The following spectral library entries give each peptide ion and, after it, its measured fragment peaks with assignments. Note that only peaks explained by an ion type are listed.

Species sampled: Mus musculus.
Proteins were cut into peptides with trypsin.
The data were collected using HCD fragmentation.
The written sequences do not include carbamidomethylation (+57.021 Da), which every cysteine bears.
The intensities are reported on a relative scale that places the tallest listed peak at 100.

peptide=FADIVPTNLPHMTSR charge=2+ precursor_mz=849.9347
* 1252.644 -> 12 (y11);
* 1153.578 -> 100 (y10);
* 1136.556 -> 6 (y10-NH3);
* 841.430 -> 5 (y7);
* 728.349 -> 22 (y6);
* 577.292 -> 16 (y10 2+);
* 447.223 -> 20 (b4);
* 426.234 -> 4 (int(PTNL));
* 419.228 -> 31 (a4);
* 334.139 -> 59 (b3);
* 300.155 -> 6 (int(ADI));
* 229.118 -> 6 (int(DI));
* 219.113 -> 7 (b2);
* 201.123 -> 13 (int(DI-CO));
* 175.119 -> 4 (y1);
* 120.081 -> 14 (imm. F)
P(correct): 99%